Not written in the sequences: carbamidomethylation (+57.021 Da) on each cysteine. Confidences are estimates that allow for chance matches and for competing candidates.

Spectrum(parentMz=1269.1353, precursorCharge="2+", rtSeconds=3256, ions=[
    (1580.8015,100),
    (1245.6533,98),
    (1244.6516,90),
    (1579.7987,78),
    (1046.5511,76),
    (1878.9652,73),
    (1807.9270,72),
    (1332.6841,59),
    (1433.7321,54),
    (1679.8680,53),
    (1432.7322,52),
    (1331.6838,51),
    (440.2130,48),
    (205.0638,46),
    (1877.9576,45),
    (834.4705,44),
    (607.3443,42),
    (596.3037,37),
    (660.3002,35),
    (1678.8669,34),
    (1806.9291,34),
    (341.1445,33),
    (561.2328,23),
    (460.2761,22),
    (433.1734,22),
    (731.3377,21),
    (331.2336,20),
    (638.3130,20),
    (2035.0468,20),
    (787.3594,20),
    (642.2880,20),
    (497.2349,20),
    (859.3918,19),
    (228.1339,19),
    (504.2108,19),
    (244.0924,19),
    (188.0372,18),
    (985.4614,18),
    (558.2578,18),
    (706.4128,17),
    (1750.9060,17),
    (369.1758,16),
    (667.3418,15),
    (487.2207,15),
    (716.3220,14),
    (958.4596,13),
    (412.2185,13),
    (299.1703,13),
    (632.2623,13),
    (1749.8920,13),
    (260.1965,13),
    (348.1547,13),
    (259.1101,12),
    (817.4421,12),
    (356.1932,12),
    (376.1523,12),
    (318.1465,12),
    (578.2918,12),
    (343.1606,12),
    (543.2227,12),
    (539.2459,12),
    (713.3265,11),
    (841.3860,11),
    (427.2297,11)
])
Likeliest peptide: GM[Oxidation]LDAGVAGAVFTSPTPDQVFEAIK (almost certain)
Modified residues: oxidation on M2
Formula: C113H177N27O37S
Error: +1.6 ppm
Matched intensity: 91%
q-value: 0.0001
Protein: phosphoenolpyruvate--glycerone phosphotransferase (dhaK, F4LVR8)
Protein positions: 68-92
Protein's organism: Tepidanaerobacter acetatoxydans
Annotation: b2 205.0638, QV internal 228.1339, DQ internal 244.0924, y2 260.1965, AGVA internal 299.1703, b3 318.1465, y3 331.2336, PDQ internal 341.1445, DQV internal 343.1606, FEA internal 348.1547, b4-CH4SO 369.1758, M[Oxidation]LD internal 376.1523, b4 433.1734, b5-CH4SO 440.2130, y4 460.2761, b6-CH4SO 497.2349, b5 504.2108, PTPDQ internal 539.2459, b6-H2O 543.2227, b6 561.2328, b7-CH4SO 596.3037, y5 607.3443, PTPDQV internal 638.3130, b7-H2O 642.2880, b7 660.3002, b8-CH4SO 667.3418, y6 706.4128, b8-H2O 713.3265, PDQVFE internal 716.3220, b8 731.3377, y7-NH3 817.4421, y7 834.4705, b10-H2O 841.3860, b10 859.3918, b11 958.4596, y9 1046.5511, y11 1244.6516, y11 isotope 1245.6533, y12 1331.6838, y12 isotope 1332.6841, y13 1432.7322, y13 isotope 1433.7321, y14 1579.7987, y14 isotope 1580.8015, y15 1678.8669, y15 isotope 1679.8680, y16 1749.8920, y16 isotope 1750.9060, y17 1806.9291, y17 isotope 1807.9270, y18 1877.9576, y18 isotope 1878.9652

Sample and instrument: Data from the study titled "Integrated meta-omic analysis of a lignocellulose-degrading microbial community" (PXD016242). The digest was prepared with trypsin. These are HCD spectra acquired on Q Exactive.